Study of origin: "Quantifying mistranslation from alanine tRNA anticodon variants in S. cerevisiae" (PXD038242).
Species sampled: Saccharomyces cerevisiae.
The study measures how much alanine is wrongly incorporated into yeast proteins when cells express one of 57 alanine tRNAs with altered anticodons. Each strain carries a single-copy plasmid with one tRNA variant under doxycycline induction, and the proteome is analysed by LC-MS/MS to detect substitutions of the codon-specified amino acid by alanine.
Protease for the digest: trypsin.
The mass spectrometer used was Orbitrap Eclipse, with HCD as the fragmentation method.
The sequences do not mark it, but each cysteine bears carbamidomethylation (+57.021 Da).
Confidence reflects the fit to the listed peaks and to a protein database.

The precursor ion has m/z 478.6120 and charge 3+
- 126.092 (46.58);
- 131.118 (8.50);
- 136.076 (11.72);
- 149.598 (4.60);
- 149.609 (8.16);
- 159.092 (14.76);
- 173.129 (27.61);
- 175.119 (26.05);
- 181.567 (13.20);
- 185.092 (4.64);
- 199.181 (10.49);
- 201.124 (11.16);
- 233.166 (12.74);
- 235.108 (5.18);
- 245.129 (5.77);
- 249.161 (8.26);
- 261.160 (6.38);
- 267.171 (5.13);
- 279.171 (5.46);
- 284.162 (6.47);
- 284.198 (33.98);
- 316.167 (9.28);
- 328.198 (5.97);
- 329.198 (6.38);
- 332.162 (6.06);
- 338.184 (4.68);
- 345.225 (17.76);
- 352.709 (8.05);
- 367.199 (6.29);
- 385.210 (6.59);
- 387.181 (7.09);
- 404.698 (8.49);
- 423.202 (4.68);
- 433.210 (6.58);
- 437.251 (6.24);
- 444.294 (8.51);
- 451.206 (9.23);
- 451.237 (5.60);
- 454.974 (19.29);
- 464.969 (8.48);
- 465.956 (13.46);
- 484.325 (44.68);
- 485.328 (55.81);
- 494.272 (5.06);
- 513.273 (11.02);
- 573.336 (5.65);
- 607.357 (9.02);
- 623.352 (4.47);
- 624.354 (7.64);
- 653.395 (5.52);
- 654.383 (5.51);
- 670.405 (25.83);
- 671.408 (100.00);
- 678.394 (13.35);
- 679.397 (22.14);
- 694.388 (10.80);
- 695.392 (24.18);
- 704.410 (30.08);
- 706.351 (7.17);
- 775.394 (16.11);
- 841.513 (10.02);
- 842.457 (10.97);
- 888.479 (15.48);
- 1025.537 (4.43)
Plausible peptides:
  LIFDK[+42.0106]APK[+42.0106]VYR	0.40
Precursor neutral mass: 1432.814 Da
Identified fragments: 126.092 -> K(ac)-NH3 immonium; 136.076 -> Y immonium; 175.119 -> y1; 199.181 -> a2; 338.184 -> y2; 352.709 -> y5++; 437.251 -> y3; 607.357 -> y4; 704.410 -> y5